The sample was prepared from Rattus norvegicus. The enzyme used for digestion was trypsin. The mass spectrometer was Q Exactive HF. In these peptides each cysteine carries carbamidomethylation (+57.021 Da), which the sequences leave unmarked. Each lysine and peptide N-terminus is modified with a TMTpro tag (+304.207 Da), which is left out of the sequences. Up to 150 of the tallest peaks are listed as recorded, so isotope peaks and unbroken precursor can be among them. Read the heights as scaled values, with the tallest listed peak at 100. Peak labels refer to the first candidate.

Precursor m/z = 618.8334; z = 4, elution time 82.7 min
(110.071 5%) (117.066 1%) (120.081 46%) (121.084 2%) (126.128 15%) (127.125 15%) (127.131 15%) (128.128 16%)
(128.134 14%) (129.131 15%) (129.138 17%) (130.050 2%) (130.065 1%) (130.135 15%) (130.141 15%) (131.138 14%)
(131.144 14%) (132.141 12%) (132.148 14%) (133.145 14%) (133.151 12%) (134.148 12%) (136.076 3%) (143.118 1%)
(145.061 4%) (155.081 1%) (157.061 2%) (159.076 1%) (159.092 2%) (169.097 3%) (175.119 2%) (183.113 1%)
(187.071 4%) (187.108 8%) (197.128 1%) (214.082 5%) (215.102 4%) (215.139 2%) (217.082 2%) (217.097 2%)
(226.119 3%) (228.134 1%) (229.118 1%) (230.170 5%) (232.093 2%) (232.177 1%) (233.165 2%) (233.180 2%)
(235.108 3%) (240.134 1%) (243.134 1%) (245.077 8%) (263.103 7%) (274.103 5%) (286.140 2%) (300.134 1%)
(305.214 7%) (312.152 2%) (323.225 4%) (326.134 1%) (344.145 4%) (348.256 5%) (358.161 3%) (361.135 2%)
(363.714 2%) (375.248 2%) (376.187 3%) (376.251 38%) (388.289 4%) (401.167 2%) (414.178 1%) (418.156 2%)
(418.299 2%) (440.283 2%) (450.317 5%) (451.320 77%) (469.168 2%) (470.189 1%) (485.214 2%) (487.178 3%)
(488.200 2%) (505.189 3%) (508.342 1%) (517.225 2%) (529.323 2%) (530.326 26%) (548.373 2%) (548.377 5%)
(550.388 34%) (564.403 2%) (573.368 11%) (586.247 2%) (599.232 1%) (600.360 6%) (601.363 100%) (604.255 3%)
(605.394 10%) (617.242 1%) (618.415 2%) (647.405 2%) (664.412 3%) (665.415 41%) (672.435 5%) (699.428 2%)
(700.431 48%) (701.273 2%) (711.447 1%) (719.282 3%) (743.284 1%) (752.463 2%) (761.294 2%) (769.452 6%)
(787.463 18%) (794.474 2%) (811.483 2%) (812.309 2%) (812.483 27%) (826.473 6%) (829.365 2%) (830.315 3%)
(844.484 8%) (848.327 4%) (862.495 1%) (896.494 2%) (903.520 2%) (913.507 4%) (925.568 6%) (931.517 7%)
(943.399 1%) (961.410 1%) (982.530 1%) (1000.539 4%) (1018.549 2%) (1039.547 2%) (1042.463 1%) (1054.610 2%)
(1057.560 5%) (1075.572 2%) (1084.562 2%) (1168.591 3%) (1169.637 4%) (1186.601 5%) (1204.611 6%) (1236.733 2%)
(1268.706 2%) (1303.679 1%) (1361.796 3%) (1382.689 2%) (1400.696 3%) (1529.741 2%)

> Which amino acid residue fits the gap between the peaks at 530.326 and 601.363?
The gap amounts to 71.037; the matching residue is alanine (A) at residue mass 71.037.

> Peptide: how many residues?
Length: 19 residues.

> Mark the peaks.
{"117.07": "int. SG-CO", "120.08": "immonium F", "121.08": "immonium F isotope", "126.13": "reporter", "127.13": "reporter", "127.13": "reporter", "128.13": "reporter", "128.13": "reporter", "129.13": "reporter", "129.14": "reporter", "130.14": "reporter", "130.14": "reporter", "131.14": "reporter", "131.14": "reporter", "132.14": "reporter", "132.15": "reporter", "133.15": "reporter", "133.15": "reporter", "134.15": "reporter", "145.06": "int. SG", "155.08": "int. PG", "159.08": "int. GE-CO", "169.10": "int. VS-H2O", "187.07": "int. GE", "187.11": "int. VS", "214.08": "int. SGS-H2O", "215.10": "int. VD", "215.14": "int. EL-CO", "217.08": "int. DE-CO", "226.12": "int. PGA", "228.13": "int. GAV", "229.12": "int. EV", "232.09": "int. SGS", "235.11": "int. FD-CO", "243.13": "int. EL", "245.08": "int. DE", "263.10": "int. FD", "274.10": "int. SGE", "286.14": "int. GEV", "305.21": "cleaved tag", "326.13": "int. EVD-H2O", "344.15": "int. EVD", "348.26": "a1", "358.16": "int. DEL", "361.14": "int. SSGE", "376.19": "int. LFD", "376.25": "b1", "401.17": "int. GEVD", "451.32": "y1", "530.33": "b3", "550.39": "y2", "573.37": "a4", "601.36": "b4", "647.41": "y3-H2O", "665.42": "y3", "672.44": "a5", "700.43": "b5", "769.45": "b6-H2O", "787.46": "b6", "794.47": "y4-H2O", "812.48": "y4", "826.47": "b7-H2O", "844.48": "b7", "903.52": "a8", "913.51": "b8-H2O", "925.57": "y5", "931.52": "b8", "1000.54": "b9-H2O", "1018.55": "b9", "1054.61": "y6", "1057.56": "b10-H2O", "1075.57": "b10", "1169.64": "y7", "1186.60": "b11-H2O", "1204.61": "b11", "1268.71": "y8", "1303.68": "b12", "1400.70": "b13-H2O", "1529.74": "b14-H2O"}

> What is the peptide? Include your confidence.
1. APGAVSGSSGEVDELFDVK 99%

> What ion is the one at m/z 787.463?
Ion b6 is the peak at m/z 787.463: the first 6 residues (APGAVS), charge 1+.

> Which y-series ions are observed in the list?
y1, y2, y3, y4, y5, y6, y7 and y8.

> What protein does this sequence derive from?
Coatomer subunit epsilon (Cope, A6KA59), residues 5 to 23 (shared; other genes: 1).

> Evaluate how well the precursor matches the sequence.
Taking 618.8333 as the calculated m/z, the error equals +0.2 ppm.